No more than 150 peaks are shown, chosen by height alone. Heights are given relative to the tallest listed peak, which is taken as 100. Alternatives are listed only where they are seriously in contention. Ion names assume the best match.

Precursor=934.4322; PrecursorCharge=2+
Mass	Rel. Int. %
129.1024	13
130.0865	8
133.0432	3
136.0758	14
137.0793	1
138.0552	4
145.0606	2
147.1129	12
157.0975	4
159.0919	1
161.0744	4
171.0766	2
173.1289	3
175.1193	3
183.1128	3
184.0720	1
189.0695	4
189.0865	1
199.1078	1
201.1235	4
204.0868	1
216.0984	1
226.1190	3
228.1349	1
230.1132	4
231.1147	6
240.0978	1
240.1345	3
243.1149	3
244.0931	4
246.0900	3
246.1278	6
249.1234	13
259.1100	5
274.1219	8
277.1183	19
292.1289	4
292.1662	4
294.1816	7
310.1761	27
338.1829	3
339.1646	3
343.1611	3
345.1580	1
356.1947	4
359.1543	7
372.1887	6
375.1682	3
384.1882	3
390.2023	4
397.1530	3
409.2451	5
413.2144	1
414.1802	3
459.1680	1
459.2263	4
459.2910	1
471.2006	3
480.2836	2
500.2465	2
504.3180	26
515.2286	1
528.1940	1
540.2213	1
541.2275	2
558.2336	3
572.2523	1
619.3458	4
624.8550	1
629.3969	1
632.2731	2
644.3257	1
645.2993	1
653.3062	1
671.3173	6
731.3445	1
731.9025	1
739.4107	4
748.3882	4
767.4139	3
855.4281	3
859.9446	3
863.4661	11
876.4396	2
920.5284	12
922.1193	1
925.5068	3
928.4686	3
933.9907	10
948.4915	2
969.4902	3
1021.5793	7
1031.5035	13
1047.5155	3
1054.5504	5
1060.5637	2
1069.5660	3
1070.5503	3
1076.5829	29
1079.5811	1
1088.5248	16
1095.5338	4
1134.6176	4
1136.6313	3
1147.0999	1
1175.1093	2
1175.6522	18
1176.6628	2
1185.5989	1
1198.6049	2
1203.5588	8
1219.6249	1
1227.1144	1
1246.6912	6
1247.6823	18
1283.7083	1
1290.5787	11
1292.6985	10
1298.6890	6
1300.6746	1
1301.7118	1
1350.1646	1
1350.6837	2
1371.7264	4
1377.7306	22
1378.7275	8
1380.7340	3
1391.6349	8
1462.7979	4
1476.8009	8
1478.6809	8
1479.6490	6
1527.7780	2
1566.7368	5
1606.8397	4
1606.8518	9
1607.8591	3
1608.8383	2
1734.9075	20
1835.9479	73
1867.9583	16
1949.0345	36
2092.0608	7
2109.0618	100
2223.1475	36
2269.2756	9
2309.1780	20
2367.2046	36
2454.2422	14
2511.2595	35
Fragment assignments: 147.1129 is y(1); 294.1816 is y(2); 504.3180 is y(4); 619.3458 is y(5); 748.3882 is y(6); 1031.5035 is y(9); 1088.5248 is y(10); 1203.5588 is y(11); 1290.5787 is y(12); 1391.6349 is y(13); 277.1183 is b(2); 390.2023 is b(3); 129.1024 is y(1)-H2O; 130.0865 is y(1)-NH3; 259.1100 is b(2)-H2O; 372.1887 is b(3)-H2O; 459.2263 is b(4)-H2O; 249.1234 is a(2)
Candidate: EFISTSDGPGEEDPLFK (confidence 0.99)
Modified residues: none; Elemental formula: C83H122N18O31; Calculated monoisotopic mass: 1866.8523 Da; Error: -1.3 ppm; Bond coverage: 12 of 16; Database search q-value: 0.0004; From protein: Uncharacterized protein (NEMVEDRAFT_v1g199910, A7RNY7)

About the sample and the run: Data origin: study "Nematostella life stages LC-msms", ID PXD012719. Sample organism: Nematostella vectensis. Peptides were generated by digestion with trypsin. Instrument for these spectra: Q Exactive. These are deconvoluted peaks, so an ion of higher charge, the precursor included, can appear at its 1+ m/z.